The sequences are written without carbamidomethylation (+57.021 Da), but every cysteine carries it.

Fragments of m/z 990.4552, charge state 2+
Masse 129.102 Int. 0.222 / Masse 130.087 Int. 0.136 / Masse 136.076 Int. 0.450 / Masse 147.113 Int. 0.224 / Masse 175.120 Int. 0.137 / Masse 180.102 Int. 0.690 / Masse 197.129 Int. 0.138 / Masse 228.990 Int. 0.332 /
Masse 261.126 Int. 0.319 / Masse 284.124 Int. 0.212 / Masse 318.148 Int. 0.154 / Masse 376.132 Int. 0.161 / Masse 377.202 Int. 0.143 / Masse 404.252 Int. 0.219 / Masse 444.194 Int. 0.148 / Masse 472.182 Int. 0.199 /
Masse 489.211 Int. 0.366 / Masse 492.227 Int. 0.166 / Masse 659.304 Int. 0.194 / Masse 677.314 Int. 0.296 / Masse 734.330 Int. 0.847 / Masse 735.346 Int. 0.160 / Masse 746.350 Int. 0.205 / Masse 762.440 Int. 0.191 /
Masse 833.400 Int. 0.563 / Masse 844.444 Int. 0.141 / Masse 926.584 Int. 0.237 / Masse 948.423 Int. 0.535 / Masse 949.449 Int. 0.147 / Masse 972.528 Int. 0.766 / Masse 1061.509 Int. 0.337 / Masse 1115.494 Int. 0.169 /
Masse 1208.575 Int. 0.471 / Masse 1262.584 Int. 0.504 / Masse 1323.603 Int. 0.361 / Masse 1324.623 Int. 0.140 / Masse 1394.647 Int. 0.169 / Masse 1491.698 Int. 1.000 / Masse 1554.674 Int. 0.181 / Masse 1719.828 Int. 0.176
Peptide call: LM(ox)GGNPADFLDVGGGADTEK
Confidence in the match: very high
Molecular formula: C83H130N22O32S; Monoisotopic mass: 1978.8942 Da; Precursor error: +0.8 ppm; Explained intensity: 59%; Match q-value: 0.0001; Precursor neutral mass: 1978.896 Da
What each peak is: 129.102 = y1-H2O, 130.087 = y1-NH3, 147.113 = y1, 197.129 = b2-CH4SO, 261.126 = b2, 284.124 = int PAD, 318.148 = b3, 377.202 = y3, 472.182 = b5-NH3, 489.211 = b5, 492.227 = y4, 659.304 = y7-H2O, 677.314 = y7, 734.330 = y8, 746.350 = y15^2, 833.400 = y9, 948.423 = y10, 1061.509 = y11, 1208.575 = y12, 1323.603 = y13, 1394.647 = y14, 1491.698 = y15

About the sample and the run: The digesting enzyme was trypsin. These are HCD spectra acquired on Orbitrap Exploris 480.